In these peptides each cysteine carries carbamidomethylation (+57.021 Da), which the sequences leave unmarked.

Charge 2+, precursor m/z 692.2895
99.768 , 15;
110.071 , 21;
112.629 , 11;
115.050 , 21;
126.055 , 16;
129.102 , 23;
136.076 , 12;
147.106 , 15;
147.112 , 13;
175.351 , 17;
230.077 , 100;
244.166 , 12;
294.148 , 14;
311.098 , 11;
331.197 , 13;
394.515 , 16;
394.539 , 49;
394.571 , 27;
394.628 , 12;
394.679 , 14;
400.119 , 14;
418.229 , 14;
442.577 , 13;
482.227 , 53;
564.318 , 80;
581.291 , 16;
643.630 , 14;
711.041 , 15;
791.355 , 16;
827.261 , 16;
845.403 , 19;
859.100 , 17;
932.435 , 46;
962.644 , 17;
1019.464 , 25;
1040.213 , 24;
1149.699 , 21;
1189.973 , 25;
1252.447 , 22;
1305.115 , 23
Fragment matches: y1 at 147.112 | y2 at 294.148 | y4 at 482.227 | b2 at 115.050 | b3 at 230.077 | y1-H2O at 129.102 | y3-CH4SO at 331.197 | y4-CH4SO at 418.229 | y5-CH4SO at 581.291 | y7-CH4SO at 845.403 | y8-CH4SO at 932.435 | y9-CH4SO at 1019.464 | imm Y at 136.076
Suggested sequence: GGDASSTYYSTM(ox)K
Certainty: probable
Molecular formula: C57H86N14O24S | Monoisotopic mass: 1382.5660 Da | Precursor error: -1.1 ppm | Neutral mass: 1382.564 Da

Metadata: The sample was prepared from Schistosoma mansoni. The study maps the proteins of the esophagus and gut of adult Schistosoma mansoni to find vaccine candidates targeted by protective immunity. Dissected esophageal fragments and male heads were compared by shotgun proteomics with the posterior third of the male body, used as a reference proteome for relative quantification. Conditions of this sample: material: esophageal fragment; time: adult, 45 days after mouse infection. The protease here was trypsin.